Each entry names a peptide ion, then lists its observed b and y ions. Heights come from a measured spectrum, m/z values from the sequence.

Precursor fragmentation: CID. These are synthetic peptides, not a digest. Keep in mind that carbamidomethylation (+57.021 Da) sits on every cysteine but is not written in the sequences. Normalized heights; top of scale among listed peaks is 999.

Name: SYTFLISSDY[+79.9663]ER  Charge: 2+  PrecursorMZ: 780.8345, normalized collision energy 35
304.16 20 y2
352.15 20 b3
418.64 30 y6++
475.19 20 y7++
499.22 20 b4
531.73 10 y8++
547.19 50 y3
605.26 30 y9++
612.30 140 b5
655.79 120 y10++
662.22 120 y4
725.39 320 b6
737.32 30 y11++
749.25 340 y5
812.42 70 b7
836.28 999 y6
899.45 10 b8
949.37 390 y7
1014.48 30 b9
1062.45 160 y8
1209.52 80 y9
1257.51 20 b10
1310.57 20 y10
1386.55 20 b11

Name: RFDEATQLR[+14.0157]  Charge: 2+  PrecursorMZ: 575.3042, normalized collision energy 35
189.13 140 y1
302.22 20 y2
304.18 60 b2
360.67 30 b6++
419.20 889 b3
430.28 30 y3
531.32 80 y4
548.25 270 b4
602.36 320 y5
619.28 90 b5
720.33 60 b6
731.40 999 y6
846.43 160 y7
848.39 260 b7
961.47 370 b8
993.50 220 y8

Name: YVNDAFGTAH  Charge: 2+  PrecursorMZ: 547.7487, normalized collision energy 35
227.11 20 y2
263.14 230 b2
328.16 30 y3
377.18 60 b3
385.18 180 y4
416.68 20 y8++
466.22 30 y9++
492.21 100 b4
532.25 230 y5
563.25 80 b5
603.29 130 y6
710.31 80 b6
718.32 140 y7
767.34 20 b7
832.36 999 y8
868.38 10 b8
931.43 30 y9

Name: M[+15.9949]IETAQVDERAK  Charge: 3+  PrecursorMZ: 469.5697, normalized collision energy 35
252.15 61 y4++
261.13 45 b2
309.66 15 y5++
359.20 45 y6++
390.17 30 b3
423.23 61 y7++
458.75 45 y8++
503.29 30 y4
509.27 227 y9++
573.79 999 y10++
618.32 76 y5
630.33 91 y11++
630.80 106 b11++
690.31 15 b6
717.39 30 y6

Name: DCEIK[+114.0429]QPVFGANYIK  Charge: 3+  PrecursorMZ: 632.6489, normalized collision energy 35
260.20 10 y2
276.06 100 b2
380.67 20 b5++
405.11 140 b3
406.72 90 y7++
423.26 10 y3
444.70 90 b6++
493.22 30 b7++
504.78 559 y9++
518.19 250 b4
537.30 30 y4
542.76 360 b8++
568.81 100 y10++
608.34 70 y5
616.29 210 b9++
644.80 20 b10++
665.36 330 y6
680.32 30 b11++
689.88 210 y11++
737.34 20 b12++
746.42 110 y12++
760.33 130 b5
810.94 450 y13++
812.43 999 y7
818.87 20 b13++
875.42 40 b14++
888.39 260 b6
911.50 30 y8
1008.55 200 y9
1084.51 30 b8

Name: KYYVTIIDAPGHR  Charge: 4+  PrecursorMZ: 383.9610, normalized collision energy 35
175.12 40 y1
185.10 20 y3++
228.12 10 b3++
233.63 200 y4++
255.80 579 y7+++
269.15 669 y5++
277.65 30 b4++
293.50 500 y8+++
312.18 30 y2
326.66 549 y6++
327.18 589 y9+++
328.18 300 b5++
360.20 10 y10+++
369.20 90 y3
439.75 999 y8++
441.26 280 b7++
453.57 20 b12+++
455.23 110 b3
466.25 370 y4
468.91 60 y12+++
490.27 989 y9++
498.77 20 b8++
537.29 200 y5
539.80 20 y10++
554.30 290 b4
611.33 10 b11++
652.32 80 y6
655.34 290 b5
768.43 200 b6

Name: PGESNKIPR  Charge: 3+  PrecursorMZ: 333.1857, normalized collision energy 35
136.59 10 y2++
155.08 30 b2
175.12 50 y1
193.13 60 y3++
257.18 40 y4++
272.17 999 y2
284.12 50 b3
307.15 20 b6++
314.20 20 y5++
357.72 90 y6++
363.69 190 b7++
371.16 50 b4
385.26 270 y3
422.24 60 y7++
450.75 739 y8++
485.20 30 b5
513.35 20 y4
613.29 200 b6

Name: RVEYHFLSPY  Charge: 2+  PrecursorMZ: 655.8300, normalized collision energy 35
279.13 679 y2
343.17 70 b5++
366.17 260 y3
382.19 20 y6++
385.22 50 b3
416.71 120 b6++
473.25 80 b7++
479.25 20 y4
516.77 290 b8++
528.25 70 y8++
548.28 60 b4
565.29 100 b9++
577.78 60 y9++
626.32 100 y5
685.34 180 b5
763.38 30 y6
832.41 190 b6
926.44 80 y7
945.49 669 b7
1032.53 999 b8

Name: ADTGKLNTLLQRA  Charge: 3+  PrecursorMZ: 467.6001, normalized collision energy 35
187.07 91 b2
244.15 109 y4++
246.16 18 y2
288.12 18 b3
300.70 73 y5++
351.22 36 y6++
374.21 327 y3
401.21 109 b8++
457.75 400 b9++
487.30 999 y4
514.29 145 b10++
557.34 145 y10++
578.32 54 b11++
586.32 36 b6
600.38 127 y5
607.86 418 y11++
656.37 91 b12++
665.38 54 y12++
801.41 109 b8
914.49 36 b9

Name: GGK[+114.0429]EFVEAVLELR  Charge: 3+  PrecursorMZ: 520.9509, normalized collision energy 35
175.12 40 y1
265.67 70 y4++
288.20 260 y2
315.20 110 y5++
350.72 80 y6++
357.19 70 b3
366.69 90 b6++
415.24 60 y7++
417.25 779 y3
431.21 170 b7++
464.78 30 y8++
466.73 310 b8++
486.23 60 b4
530.33 999 y4
572.80 569 b10++
602.83 10 y10++
629.40 350 y5
633.30 60 b5
637.32 220 b11++
693.87 50 b12++
700.44 170 y6
723.90 20 y11++
732.37 230 b6
829.48 70 y7
861.41 90 b7
932.45 150 b8
1031.52 60 b9

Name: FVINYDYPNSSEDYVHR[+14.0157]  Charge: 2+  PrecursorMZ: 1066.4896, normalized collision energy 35
326.19 10 y2
425.26 30 y3
474.27 20 b4
588.33 110 y4
609.28 20 y10++
637.33 40 b5
690.81 40 y11++
703.35 50 y5
748.33 20 y12++
752.36 100 b6
829.86 20 y13++
832.39 50 y6
886.88 130 y14++
915.42 110 b7
919.43 70 y7
943.42 150 y15++
992.96 20 y16++
1006.46 50 y8
1012.48 30 b8
1120.50 40 y9
1126.52 10 b9
1217.55 999 y10
1380.62 360 y11
1429.63 20 b12
1495.64 240 y12
1544.65 30 b13
1658.71 60 y13
1772.75 40 y14
1806.79 20 b15
1943.84 30 b16

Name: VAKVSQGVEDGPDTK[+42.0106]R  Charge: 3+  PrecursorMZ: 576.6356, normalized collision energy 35
171.11 20 b2
175.12 40 y1
199.64 40 b4++
223.64 20 y3++
299.21 110 b3
307.19 10 b6++
329.68 649 y5++
335.70 30 b7++
345.22 160 y2
358.19 360 y6++
385.23 280 b8++
398.28 130 b4
415.70 310 y7++
446.27 230 y3
449.75 290 b9++
480.23 310 y8++
485.31 80 b5
507.27 430 b10++
529.76 40 y9++
535.78 549 b11++
558.27 270 y10++
561.30 250 y4
613.37 280 b6
622.30 80 y11++
641.82 80 b13++
658.35 999 y5
665.82 110 y12++
670.39 250 b7
692.34 30 b14++
715.37 659 y6
769.46 500 b8
777.39 70 b15++
779.40 250 y14++
814.92 50 y15++
830.40 500 y7
898.50 220 b9
959.44 380 y8
1013.53 160 b10
1070.55 260 b11
1115.53 10 y10

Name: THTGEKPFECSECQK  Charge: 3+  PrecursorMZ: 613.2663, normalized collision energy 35
239.11 190 b2
340.16 20 b3
435.20 30 y3
514.25 20 b9++
526.23 20 b5
564.24 20 y4
592.74 310 y9++
594.26 40 b10++
651.28 30 y5
656.79 40 y10++
702.30 20 b12++
721.31 20 y11++
749.82 480 y12++
751.37 20 b7
782.31 40 b13++
800.34 999 y13++
811.31 60 y6
846.34 60 b14++
940.35 20 y7
1184.47 60 y9

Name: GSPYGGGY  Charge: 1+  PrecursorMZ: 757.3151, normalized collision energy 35
353.15 10 y4
405.18 40 b4
462.20 60 b5
519.22 80 b6
576.24 150 b7
613.26 999 y6